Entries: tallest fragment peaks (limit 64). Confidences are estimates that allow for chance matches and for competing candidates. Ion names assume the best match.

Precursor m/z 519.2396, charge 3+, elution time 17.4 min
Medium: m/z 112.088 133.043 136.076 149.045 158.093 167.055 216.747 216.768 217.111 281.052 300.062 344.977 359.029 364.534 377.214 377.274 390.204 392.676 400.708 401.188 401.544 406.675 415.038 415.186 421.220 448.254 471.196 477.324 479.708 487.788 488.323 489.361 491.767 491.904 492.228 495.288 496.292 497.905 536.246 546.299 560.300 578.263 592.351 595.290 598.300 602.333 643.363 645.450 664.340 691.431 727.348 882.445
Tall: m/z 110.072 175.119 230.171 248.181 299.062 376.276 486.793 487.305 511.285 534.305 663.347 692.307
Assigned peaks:
175.119	y(1)+ +R
598.300	y(4)+ +LYM[Oxidation]
727.348	y(5)+ +E
390.204	b(1)+ +[TMT6plex]-C[Carbamidomethyl]
578.263	b(3)+ +MG
692.307	b(4)+ +N
415.186	b(5)++ +H
479.708	b(6)++ +E
536.246	b(7)++ +L
158.093	y(1)-NH3+
421.220	y(3)-CH4SO+
534.305	y(4)-CH4SO+
663.347	y(5)-CH4SO+
406.675	b(5)-NH3++
471.196	b(6)-NH3++
497.905	prec-CH4SO+++
110.072	immonium H
112.088	immonium R-NH3
133.043	immonium C(cam)
136.076	immonium Y
230.171	whole tag
Match: [TMT6plex]-C[Carbamidomethyl]MGNHELYM[Oxidation]R
Match confidence: confident
Lower-ranked matches: none
Formula: C61[13C]4H103N18[15N]O19S3; Calculated mass: 1554.6944 Da; Precursor error: +1.6 ppm; Explained intensity: 40%; Precursor neutral mass: 1554.697 Da

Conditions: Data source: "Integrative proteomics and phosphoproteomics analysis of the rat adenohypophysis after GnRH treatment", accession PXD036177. The sample material stems from Rattus norvegicus. The sample: material: adenohypophysis; multiplexed conditions: negative control and GnRH (gonadorelin) treated. Protein cleavage by trypsin. Spectra were acquired by HCD fragmentation; the instrument was Q Exactive HF.